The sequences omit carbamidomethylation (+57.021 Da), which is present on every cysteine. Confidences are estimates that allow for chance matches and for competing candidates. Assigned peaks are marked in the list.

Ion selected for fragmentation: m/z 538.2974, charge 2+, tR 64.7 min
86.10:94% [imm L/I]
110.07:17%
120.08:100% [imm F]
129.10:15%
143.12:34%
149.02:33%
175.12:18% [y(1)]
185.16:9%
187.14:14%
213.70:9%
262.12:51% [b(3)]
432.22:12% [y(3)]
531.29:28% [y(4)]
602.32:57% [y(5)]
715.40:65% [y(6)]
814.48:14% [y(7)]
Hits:
1) GGFVLAVQER (99%)
Mods: none; Mass error: -1.8 ppm; Matched intensity: 77%; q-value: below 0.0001; Observed mass: 1074.580 Da; Stretches of unproven order: G1-F3, Q8-E9

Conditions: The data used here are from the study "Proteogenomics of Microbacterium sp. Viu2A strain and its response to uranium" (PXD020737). Organism(s): Microbacterium sp. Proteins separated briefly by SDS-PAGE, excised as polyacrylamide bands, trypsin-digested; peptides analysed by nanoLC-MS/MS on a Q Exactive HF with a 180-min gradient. Conditions of this sample: strain: Viu2A. The sample was digested using trypsin. Instrument: Q Exactive HF.